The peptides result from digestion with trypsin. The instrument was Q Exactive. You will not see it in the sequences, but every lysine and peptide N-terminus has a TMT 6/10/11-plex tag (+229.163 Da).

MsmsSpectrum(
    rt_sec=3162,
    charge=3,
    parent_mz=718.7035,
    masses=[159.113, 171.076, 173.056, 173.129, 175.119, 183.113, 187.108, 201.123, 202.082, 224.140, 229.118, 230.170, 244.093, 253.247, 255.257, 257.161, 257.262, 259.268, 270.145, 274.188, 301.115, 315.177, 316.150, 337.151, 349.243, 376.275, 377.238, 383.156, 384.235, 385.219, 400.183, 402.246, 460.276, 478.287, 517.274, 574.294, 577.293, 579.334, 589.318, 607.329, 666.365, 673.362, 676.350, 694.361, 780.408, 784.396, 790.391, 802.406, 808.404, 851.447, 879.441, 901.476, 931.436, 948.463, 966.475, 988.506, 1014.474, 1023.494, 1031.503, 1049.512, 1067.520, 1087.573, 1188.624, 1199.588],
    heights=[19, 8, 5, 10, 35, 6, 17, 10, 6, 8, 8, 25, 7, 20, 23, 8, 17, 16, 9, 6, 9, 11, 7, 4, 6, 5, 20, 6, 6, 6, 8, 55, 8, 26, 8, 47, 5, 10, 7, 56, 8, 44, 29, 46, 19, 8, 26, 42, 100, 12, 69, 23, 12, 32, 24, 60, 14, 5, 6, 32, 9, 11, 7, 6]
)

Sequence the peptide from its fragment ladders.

Precursor record: m/z 718.7035 | charge 3+ | neutral mass 2153.089 Da.

Beginning at water plus a proton (19.018), read the y ions from the C-terminus:
y1 175.119: +156.101 = R
y2 274.188: +99.069 = V
y3 402.246: +128.058 = Q
y4 517.274: +115.028 = D
y5 574.294: +57.020 = G
y6 673.362: +99.068 = V
y7 802.406: +129.044 = E
y8 901.476: +99.070 = V
y9 988.506: +87.030 = S
y10 1087.573: +99.067 = V
y11 1188.624: +101.051 = T
What is left from the last y ion to MH+: 965.47 = a stretch that the mass alone does not identify

Reading the b ions from the N-terminus, with a proton (1.007) as the start:
b1 377.238: +376.231 = F with the terminal +229.16
b2 478.287: +101.049 = T
b3 607.329: +129.042 = E
b4 694.361: +87.032 = S
b5 808.404: +114.043 = N
b6 879.441: +71.037 = A
b7 966.475: +87.034 = S
b8 1067.520: +101.045 = T

The peptide FTESNASTVSVEVGDQVR is the match, with a theoretical mass of 2153.080 Da.

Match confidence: 99%
Fragment assignments:
  808.404 b5
  879.441 b6
  988.506 y9
  607.329 b3
  402.246 y3
  574.294 y5
  694.361 b4
  673.362 y6
  802.406 y7
  175.119 y1
  1049.512 b8-H2O
  948.463 b7-H2O
  676.350 b4-H2O
  478.287 b2
  790.391 b5-H2O
  230.170 cleaved tag
  966.475 b7
  901.476 y8
  377.238 b1
  159.113 int VS-CO
  780.408 a5
  187.108 int VS
  851.447 a6
  1087.573 y10
  579.334 a3
  201.123 int TV
  173.129 int TV-CO
  301.115 int GDQ
  1067.520 b8
  666.365 a4
  517.274 y4
  400.183 int VGDQ
  784.396 y7-H2O
  460.276 b2-H2O
  257.161 y2-NH3
  229.118 int VE
  316.150 int SVE
  244.093 int DQ
  1188.624 y11
  589.318 b3-H2O
  349.243 a1
  183.113 int TV-H2O
  385.219 y3-NH3
  202.082 int SN
  384.235 y3-H2O
  274.188 y2
  173.056 int GD